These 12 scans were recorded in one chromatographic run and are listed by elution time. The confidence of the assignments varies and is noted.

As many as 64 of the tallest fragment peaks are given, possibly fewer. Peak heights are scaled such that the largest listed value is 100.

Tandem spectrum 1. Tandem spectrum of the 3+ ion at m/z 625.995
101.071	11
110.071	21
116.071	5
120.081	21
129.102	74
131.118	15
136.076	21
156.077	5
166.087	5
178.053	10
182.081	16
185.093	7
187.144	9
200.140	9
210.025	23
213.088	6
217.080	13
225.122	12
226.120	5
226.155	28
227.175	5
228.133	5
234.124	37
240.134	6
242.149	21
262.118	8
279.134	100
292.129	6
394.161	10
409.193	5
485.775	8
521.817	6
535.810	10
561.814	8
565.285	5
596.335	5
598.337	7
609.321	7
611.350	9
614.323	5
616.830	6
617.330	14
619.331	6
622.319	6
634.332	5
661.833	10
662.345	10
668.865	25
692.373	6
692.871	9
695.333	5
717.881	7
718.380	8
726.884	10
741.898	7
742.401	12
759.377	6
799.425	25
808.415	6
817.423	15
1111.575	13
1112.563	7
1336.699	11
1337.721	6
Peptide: unassigned

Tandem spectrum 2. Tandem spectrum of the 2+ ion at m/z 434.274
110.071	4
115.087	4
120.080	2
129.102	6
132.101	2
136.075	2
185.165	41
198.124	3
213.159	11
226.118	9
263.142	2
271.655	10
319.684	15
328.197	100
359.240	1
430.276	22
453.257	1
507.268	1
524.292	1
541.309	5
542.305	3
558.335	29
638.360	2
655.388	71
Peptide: LVPQARAL
Posterior probability: 95%
Fragment ions: 328.197 [y6++], 655.388 [y6], 185.165 [a2], 558.335 [y5], 430.276 [y4], 319.684 [y6-NH3++], 213.159 [b2], 226.118 [PQ internal], 541.309 [y5-NH3], 198.124 [PQ-CO internal], 638.360 [y6-NH3], 132.101 [y1], 453.257 [PQAR internal], 359.240 [y3], 524.292 [PQARA internal]

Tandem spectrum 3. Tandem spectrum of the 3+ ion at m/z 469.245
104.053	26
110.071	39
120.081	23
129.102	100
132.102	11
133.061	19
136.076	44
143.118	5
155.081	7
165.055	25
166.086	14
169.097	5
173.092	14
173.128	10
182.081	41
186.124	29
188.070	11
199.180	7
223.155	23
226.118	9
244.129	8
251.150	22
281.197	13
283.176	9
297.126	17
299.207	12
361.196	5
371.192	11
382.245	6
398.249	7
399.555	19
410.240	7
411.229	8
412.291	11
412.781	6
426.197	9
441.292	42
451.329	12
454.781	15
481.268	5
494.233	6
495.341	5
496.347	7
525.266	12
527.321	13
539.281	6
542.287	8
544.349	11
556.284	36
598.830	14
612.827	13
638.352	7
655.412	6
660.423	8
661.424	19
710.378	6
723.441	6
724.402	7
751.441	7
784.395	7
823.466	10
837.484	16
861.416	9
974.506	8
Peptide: HIQDKGRFELY
Posterior probability: 95%
Fragment ions: 136.076 [immonium Y], 182.081 [y1], 110.071 [immonium H], 556.284 [b9++], 120.081 [immonium F], 223.155 [a2], 251.150 [b2], 612.827 [b10++], 784.395 [y6], 494.233 [b4], 361.196 [b3-H2O]

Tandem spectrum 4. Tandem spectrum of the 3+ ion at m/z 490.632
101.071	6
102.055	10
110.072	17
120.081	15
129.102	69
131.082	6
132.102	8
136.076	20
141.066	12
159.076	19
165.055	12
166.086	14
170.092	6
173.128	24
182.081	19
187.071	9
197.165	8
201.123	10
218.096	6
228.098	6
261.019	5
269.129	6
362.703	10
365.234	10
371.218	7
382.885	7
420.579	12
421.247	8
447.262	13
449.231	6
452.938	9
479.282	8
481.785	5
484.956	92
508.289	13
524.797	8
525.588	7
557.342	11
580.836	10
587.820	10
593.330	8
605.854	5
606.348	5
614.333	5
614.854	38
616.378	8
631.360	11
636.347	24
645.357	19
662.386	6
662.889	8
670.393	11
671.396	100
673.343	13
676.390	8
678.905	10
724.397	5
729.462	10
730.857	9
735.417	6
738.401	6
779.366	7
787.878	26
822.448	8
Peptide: KLDRLDLARKEL
Posterior probability: 99%
Fragment ions: 671.396 [y11++], 484.956 [precursor-NH3+++], 614.854 [y10++], 557.342 [y9++], 362.703 [b6-NH3++], 102.055 [immonium E], 365.234 [y6++], 729.462 [y6], 132.102 [y1], 662.889 [y11-NH3++], 616.378 [y5], 371.218 [b6++], 662.386 [y11-H2O++], 605.854 [y10-H2O++], 724.397 [b6-NH3]

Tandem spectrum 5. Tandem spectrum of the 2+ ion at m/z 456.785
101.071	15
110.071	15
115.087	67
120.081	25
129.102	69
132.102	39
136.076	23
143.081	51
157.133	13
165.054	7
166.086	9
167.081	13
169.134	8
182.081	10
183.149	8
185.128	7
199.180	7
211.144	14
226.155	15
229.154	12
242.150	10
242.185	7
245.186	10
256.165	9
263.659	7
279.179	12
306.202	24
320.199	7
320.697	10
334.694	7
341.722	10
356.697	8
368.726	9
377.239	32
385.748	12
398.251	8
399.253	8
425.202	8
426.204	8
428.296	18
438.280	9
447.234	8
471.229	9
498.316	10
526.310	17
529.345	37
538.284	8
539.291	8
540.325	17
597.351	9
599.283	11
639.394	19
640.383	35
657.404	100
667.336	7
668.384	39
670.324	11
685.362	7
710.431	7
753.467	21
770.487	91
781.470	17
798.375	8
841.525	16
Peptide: AALQRQLL
Posterior probability: 98%
Fragment ions: 657.404 [y5], 770.487 [y6], 115.087 [a2], 143.081 [b2], 668.384 [b6], 132.102 [y1], 529.345 [y4], 640.383 [y5-NH3], 753.467 [y6-NH3], 526.310 [LQRQ internal], 540.325 [b5], 781.470 [b7], 841.525 [y7], 101.071 [immonium Q], 157.133 [AL-CO internal], 385.748 [y6++], 242.150 [LQ internal], 245.186 [y2], 256.165 [b3], 398.251 [LQR internal], 334.694 [b6++], 185.128 [AL internal]

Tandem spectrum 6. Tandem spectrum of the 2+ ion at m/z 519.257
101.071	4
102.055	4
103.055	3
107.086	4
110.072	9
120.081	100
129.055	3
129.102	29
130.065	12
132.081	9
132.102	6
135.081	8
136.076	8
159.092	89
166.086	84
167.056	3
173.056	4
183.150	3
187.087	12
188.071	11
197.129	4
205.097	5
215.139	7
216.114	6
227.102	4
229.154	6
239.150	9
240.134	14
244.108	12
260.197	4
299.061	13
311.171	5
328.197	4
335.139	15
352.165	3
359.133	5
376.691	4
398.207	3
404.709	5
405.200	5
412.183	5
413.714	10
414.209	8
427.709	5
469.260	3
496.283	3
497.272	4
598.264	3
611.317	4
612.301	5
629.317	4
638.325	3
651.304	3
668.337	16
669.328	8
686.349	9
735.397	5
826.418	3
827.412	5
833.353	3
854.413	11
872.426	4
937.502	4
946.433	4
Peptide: QKASVDGWF
Posterior probability: 90%
Fragment ions: 120.081 [immonium F], 159.092 [immonium W], 166.086 [y1], 668.337 [b7-H2O], 240.134 [b2-NH3], 244.108 [GW internal], 854.413 [b8-H2O], 239.150 [b2-H2O], 686.349 [b7], 669.328 [b7-NH3], 216.114 [GW-CO internal], 612.301 [b6-NH3], 359.133 [DGW internal], 311.171 [b3-NH3], 427.709 [b8-H2O++], 497.272 [b5-NH3], 611.317 [b6-H2O], 872.426 [b8], 101.071 [a1], 629.317 [b6], 173.056 [DG internal], 328.197 [b3], 352.165 [y2], 496.283 [b5-H2O], 398.207 [b4-NH3]

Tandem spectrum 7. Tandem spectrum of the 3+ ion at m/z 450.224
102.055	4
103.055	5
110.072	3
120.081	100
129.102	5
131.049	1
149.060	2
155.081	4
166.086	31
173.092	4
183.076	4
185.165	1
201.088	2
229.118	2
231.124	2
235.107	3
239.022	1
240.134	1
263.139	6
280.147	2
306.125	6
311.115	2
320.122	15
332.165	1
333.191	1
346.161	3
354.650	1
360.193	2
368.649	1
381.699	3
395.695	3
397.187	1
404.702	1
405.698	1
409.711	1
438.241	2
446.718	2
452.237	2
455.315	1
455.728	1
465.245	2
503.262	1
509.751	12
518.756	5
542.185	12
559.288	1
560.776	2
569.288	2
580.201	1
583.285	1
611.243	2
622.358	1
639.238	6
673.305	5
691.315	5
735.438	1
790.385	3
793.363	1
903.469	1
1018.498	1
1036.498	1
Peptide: EAENKHVIDFF
Posterior probability: 85%
Fragment ions: 120.081 [immonium F], 166.086 [y1], 509.751 [b9-H2O++], 691.315 [b6-H2O], 518.756 [b9++], 173.092 [a2], 183.076 [b2-H2O], 102.055 [a1], 110.072 [immonium H], 790.385 [b7-H2O], 346.161 [b6-H2O++], 395.695 [b7-H2O++], 465.245 [HVID internal], 201.088 [b2], 452.237 [b8-H2O++], 229.118 [ID internal], 1018.498 [b9-H2O], 903.469 [b8-H2O], 1036.498 [b9], 583.285 [b10-H2O++], 404.702 [b7++]

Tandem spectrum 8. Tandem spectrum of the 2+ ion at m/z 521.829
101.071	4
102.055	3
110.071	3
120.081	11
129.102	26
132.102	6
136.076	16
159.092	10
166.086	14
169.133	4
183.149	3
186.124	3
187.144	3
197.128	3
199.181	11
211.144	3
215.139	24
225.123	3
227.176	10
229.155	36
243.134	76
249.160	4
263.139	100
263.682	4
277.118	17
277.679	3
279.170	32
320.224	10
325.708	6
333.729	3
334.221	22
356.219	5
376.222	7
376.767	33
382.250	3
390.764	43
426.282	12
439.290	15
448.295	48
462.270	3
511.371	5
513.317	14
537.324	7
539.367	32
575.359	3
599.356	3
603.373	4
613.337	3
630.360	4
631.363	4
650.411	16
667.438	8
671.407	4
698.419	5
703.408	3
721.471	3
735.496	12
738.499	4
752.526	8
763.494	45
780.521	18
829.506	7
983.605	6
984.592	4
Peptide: RRQILLPF
Posterior probability: 80%
Fragment ions: 263.139 [y2], 763.494 [b6-NH3], 390.764 [b6++], 334.221 [b5++], 780.521 [b6], 650.411 [b5-NH3], 439.290 [b7++], 166.086 [y1], 513.317 [precursor-NH3++], 120.081 [immonium F], 752.526 [a6], 667.438 [b5], 537.324 [b4-NH3], 376.222 [y3], 325.708 [b5-NH3++], 101.071 [immonium Q], 382.250 [b6-NH3++], 277.679 [b4++]

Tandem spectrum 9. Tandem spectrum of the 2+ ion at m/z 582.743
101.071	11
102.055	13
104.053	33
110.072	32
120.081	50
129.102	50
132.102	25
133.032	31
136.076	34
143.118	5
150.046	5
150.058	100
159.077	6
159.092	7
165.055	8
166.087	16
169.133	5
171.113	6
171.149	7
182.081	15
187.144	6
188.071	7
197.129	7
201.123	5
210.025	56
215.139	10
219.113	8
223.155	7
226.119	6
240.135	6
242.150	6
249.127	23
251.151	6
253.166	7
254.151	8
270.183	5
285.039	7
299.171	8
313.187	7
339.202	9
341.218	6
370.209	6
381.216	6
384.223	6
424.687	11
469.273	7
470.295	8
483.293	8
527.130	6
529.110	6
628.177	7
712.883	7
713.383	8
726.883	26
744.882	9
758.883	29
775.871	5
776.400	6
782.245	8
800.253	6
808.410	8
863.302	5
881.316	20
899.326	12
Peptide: unassigned

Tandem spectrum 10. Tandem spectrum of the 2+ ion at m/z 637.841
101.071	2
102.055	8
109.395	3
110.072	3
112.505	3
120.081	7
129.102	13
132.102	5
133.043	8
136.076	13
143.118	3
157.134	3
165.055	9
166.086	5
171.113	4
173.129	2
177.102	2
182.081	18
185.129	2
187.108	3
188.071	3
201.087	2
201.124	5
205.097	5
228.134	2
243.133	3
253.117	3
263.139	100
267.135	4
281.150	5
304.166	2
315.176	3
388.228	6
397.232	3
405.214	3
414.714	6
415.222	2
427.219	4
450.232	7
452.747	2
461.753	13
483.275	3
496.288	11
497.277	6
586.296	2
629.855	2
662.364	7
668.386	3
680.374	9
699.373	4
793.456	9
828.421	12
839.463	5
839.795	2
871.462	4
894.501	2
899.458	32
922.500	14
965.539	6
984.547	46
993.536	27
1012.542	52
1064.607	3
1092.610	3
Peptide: SARPSSIEAIPF
Posterior probability: 98%
Fragment ions: 263.139 [y2], 1012.542 [b10], 984.547 [a10], 899.458 [b9], 828.421 [b8], 102.055 [immonium E], 120.081 [immonium F], 450.232 [b9++], 414.714 [b8++], 201.124 [SI internal], 166.086 [y1], 699.373 [b7], 871.462 [a9], 243.133 [IE internal], 315.176 [b3], 157.134 [AI-CO internal], 173.129 [SI-CO internal], 201.087 [EA internal], 586.296 [b6], 185.129 [AI internal]

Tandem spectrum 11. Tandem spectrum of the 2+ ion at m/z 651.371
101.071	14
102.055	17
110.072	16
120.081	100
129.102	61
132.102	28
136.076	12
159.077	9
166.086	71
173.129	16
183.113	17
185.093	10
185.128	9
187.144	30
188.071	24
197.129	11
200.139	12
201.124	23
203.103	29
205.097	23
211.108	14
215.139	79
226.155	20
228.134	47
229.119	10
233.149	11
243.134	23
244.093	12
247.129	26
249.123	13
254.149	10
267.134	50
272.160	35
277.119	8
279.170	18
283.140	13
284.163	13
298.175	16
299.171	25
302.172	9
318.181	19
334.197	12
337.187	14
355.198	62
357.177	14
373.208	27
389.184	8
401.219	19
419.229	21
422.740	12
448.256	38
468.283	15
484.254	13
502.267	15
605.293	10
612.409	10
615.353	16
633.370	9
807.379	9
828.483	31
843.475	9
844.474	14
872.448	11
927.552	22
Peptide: KLVSLASEVQDL
Posterior probability: 90%
Fragment ions: 828.483 [b8], 132.102 [y1], 247.129 [y2], 927.552 [b9], 102.055 [immonium E], 101.071 [immonium Q], 357.177 [y3-H2O], 229.119 [y2-H2O], 612.409 [b6]

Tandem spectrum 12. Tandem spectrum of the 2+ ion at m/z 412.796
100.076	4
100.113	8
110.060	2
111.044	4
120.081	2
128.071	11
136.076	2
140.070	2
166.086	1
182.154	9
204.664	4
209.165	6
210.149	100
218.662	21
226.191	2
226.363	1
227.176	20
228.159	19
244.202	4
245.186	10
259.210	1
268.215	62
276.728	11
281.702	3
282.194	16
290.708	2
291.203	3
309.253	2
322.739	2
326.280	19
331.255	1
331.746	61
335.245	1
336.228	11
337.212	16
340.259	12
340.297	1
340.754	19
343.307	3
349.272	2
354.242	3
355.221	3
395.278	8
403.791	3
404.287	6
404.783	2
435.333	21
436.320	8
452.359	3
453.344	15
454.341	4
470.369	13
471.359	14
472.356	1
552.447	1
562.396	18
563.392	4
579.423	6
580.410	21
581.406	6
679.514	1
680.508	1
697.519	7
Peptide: no peptide assigned

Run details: Sample from Homo sapiens. Sample conditions: material: prefrontal cortex, sarkosyl-insoluble filament extract; clinical group: FTLD-TDP type C; extract: sarkosyl-insoluble, chymotrypsin digest; fraction: 3. Proteins were cut into peptides with chymotrypsin. MS2 spectra: HCD, acquired on Q Exactive Plus.